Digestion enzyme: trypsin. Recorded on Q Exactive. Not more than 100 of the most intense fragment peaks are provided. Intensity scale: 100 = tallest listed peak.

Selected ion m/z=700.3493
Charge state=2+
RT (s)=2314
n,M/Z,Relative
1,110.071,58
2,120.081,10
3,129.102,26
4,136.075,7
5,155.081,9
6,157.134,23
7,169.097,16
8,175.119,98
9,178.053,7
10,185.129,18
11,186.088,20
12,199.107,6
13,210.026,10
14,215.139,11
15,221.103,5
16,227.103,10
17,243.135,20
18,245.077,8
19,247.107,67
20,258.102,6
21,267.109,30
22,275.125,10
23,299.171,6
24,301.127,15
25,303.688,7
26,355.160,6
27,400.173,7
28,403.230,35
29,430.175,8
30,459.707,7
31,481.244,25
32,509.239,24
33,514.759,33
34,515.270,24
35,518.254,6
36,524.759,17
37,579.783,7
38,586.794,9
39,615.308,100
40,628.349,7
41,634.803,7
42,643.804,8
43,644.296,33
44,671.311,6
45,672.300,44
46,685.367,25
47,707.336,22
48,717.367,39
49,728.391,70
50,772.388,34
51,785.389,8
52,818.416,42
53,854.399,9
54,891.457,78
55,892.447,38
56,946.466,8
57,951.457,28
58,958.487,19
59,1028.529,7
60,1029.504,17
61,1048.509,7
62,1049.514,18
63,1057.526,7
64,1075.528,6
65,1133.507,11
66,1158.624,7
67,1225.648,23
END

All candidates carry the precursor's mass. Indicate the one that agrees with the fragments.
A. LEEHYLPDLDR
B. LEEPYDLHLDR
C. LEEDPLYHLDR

Option: A; peptide: LEEHYLPDLDR.

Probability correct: 99%
Peak assignments: 175.119 (y_1), 403.230 (y_3), 518.254 (y_4), 615.308 (y_5), 728.391 (y_6), 891.457 (y_7), 1028.529 (y_8), 514.759 (y_8++), 643.804 (y_10++), 243.135 (b_2), 509.239 (b_4), 672.300 (b_5), 785.389 (b_6), 634.803 (y_10-H2O++), 215.139 (a_2), 481.244 (a_4), 267.109 (int. EH), 301.127 (int. HY), 430.175 (int. EHY), 110.071 (Imm-H), 136.075 (Imm-Y)